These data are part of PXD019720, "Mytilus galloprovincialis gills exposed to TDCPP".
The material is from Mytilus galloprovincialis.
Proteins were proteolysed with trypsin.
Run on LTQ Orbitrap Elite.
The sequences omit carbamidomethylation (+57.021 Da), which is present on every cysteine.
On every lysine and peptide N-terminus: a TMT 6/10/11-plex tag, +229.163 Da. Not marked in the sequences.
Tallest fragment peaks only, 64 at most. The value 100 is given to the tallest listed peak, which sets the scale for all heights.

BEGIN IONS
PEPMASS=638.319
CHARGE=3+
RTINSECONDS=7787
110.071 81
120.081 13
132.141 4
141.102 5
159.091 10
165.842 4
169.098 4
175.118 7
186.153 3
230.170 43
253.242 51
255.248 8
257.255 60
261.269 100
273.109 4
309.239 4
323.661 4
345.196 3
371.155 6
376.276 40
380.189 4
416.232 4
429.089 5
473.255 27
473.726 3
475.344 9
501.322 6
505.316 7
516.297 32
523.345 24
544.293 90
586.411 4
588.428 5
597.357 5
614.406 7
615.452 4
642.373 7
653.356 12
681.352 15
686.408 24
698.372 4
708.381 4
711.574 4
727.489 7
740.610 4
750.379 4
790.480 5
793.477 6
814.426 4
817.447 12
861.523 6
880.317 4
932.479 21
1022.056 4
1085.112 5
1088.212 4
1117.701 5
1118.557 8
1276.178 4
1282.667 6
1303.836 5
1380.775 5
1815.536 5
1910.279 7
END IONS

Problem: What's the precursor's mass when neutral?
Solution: Neutral mass = 3 × (m/z − 1.00728) = 1911.935 Da.

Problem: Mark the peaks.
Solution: 110.071: H immonium, 120.081: F immonium, 159.091: W immonium, 230.170: intact tag, 345.196: b(1), 376.276: y(1), 416.232: b(2), 473.255: b(3), 516.297: a(4), 523.345: y(2), 544.293: b(4), 653.356: a(5), 681.352: b(5), 686.408: y(3), 817.447: y(4), 932.479: y(5), 1118.557: y(6)

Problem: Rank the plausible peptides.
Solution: DAGAHNWDMYFK, probability 99%

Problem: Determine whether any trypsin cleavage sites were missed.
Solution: No missed sites.